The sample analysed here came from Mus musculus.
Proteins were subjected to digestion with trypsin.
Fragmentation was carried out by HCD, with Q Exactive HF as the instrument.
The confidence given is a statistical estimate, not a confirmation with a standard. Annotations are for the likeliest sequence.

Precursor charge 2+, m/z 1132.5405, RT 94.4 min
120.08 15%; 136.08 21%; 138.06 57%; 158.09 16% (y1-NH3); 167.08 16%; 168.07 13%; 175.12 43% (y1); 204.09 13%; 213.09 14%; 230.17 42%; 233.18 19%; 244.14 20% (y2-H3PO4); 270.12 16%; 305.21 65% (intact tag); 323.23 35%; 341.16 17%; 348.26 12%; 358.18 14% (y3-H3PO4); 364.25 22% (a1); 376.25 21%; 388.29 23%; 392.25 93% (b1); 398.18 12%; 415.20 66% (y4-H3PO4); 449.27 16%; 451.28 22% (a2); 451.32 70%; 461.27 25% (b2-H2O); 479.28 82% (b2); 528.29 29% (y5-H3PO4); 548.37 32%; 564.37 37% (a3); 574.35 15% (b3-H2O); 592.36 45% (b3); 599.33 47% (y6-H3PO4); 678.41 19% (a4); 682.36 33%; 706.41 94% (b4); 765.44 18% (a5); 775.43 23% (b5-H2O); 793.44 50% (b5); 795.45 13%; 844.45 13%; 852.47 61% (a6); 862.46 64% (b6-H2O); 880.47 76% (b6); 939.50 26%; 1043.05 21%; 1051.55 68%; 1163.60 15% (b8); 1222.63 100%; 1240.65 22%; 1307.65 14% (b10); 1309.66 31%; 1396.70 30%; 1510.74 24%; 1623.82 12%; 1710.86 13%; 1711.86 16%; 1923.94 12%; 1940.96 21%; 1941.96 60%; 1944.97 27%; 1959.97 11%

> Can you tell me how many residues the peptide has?
Number of residues: 18.

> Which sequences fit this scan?
(tmtpro)-SSLNSSPWSGLM(ox)ALGNS(ph)R, 99%

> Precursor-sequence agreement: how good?
Calculated m/z 1132.5387 implies an error of +1.6 ppm.

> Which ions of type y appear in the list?
y1.

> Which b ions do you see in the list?
b1, b2, b3, b4, b5, b6, b8 and b10.

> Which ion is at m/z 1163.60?
What appears at m/z 1163.60 is b8, namely the first 8 residues (SSLNSSPW), charge 1+.